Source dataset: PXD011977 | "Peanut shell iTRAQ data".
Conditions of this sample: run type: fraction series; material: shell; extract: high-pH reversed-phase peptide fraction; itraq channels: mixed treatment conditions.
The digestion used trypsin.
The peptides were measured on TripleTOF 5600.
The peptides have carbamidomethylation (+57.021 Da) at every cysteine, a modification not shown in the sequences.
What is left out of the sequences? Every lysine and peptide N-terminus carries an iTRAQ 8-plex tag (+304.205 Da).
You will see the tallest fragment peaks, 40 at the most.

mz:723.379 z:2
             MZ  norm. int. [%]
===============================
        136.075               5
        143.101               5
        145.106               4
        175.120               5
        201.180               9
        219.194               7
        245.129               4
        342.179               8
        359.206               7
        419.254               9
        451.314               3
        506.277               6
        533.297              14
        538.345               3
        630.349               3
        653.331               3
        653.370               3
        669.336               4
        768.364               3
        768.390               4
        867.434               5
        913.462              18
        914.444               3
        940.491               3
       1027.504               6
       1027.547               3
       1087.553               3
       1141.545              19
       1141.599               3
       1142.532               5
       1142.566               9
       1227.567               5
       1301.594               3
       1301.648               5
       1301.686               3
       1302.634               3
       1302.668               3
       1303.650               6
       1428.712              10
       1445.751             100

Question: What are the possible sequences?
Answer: NNPFYFPSR - 0.99

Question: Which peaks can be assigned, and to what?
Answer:
136.075 imm Y
175.120 y(1)
245.129 y(2)-NH3
342.179 y(3)-NH3
359.206 y(3)
419.254 b(1)
506.277 y(4)
533.297 b(2)
630.349 b(3)
669.336 y(5)
913.462 y(7)
940.491 b(5)
1027.504 y(8)
1087.553 b(6)
1445.751 prec

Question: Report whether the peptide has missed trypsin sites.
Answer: No missed cleavages.

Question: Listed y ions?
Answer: y1, y3, y4, y5, y7 and y8.